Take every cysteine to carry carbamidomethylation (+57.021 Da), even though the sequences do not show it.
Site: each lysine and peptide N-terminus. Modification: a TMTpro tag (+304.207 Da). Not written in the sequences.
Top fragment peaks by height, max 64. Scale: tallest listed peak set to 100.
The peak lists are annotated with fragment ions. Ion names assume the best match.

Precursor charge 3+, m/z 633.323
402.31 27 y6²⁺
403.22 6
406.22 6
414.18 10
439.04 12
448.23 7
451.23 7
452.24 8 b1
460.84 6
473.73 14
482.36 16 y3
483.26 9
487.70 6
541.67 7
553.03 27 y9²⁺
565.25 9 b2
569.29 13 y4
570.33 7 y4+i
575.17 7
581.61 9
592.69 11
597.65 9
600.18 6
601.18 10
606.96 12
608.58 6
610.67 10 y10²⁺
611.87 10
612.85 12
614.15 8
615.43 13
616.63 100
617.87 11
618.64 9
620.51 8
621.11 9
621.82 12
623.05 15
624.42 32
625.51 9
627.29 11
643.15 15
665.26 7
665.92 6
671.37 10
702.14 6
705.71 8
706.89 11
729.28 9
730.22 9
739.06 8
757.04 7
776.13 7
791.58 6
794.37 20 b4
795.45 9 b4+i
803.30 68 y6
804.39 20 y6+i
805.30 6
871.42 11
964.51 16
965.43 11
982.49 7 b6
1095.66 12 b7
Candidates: {"FLNDTSLPHSCFR": "99%"}
Formula: C78[13C]7H129N21[15N]2O24S
Monoisotopic mass: 1896.9477 Da
Matched intensity: 31%
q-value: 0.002
Protein match: Unconventional myosin-Ib (MYO1B, O43795)
Precursor neutral mass: 1896.947 Da

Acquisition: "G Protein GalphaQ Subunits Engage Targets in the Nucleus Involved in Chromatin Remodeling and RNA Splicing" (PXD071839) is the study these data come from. The sample under study is from Homo sapiens. Sample details: strain: HEK293A; material: cells; extract: streptavidin pulldown of biotinylated proteins; multiplexed conditions: Galphaq(Q209L)-TurboID, Galphaq(wild type)-TurboID, TurboID-CaaX control. Cleavage enzyme: trypsin. Instrument: Orbitrap Fusion, CID. Fragments were measured at unit resolution, so match them within 0.5 m/z.